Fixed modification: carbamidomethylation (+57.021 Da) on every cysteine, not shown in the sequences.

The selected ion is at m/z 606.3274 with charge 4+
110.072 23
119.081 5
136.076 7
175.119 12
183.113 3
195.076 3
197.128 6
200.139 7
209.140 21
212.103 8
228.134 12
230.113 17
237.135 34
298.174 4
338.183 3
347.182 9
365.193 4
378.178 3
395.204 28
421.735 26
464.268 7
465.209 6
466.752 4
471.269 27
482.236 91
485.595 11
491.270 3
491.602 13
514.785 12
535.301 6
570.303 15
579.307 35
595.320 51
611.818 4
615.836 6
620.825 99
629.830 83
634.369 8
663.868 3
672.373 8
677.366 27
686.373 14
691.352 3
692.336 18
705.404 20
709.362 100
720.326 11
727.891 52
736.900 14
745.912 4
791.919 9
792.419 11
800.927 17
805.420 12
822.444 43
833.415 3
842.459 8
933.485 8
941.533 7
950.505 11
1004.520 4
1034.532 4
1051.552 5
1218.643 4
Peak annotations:
y1: 175.119
y2: 338.183
y3: 395.204
y4: 482.236
y5: 595.320
y6: 709.362
y7: 822.444
y8: 950.505
y9: 1051.552
b2: 237.135
b3: 365.193
b5: 535.301
b6: 634.369
b7: 705.404
b8: 842.459
b8²⁺: 421.735
b9: 941.533
b9²⁺: 471.269
b10²⁺: 514.785
b11²⁺: 579.307
b12²⁺: 629.830
b13²⁺: 686.373
b14²⁺: 736.900
b14³⁺: 491.602
b15²⁺: 800.927
y3-NH3: 378.178
y4-NH3: 465.209
y6-H2O: 691.352
y6-NH3: 692.336
y7-NH3: 805.420
y8-NH3: 933.485
y8-H2O²⁺: 466.752
y9-NH3: 1034.532
b3-H2O: 347.182
b11-H2O²⁺: 570.303
b12-H2O²⁺: 620.825
b13-H2O²⁺: 677.366
b14-H2O²⁺: 727.891
b15-H2O²⁺: 791.919
b15-NH3²⁺: 792.419
a2: 209.140
int VQ-CO: 200.139
int TQ-H2O: 212.103
int VQ: 228.134
int TQ: 230.113
imm. H: 110.072
imm. Y: 136.076
Rank 1: HVQVAVAHVSETITQLNLSGYR
Confidence: 0.99
PTMs: none
Calculated mass: 2421.2765 Da
Mass error: +1.7 ppm
Matched intensity: 92%
Bond coverage: 19 of 21
Protein: S-phase kinase-associated protein 2 (SKP2, Q13309)
Location: 273-294
Neutral mass: 2421.280 Da

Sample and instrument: The analysed material came from Homo sapiens. The protease used was trypsin. Tandem mass spectra were obtained by HCD.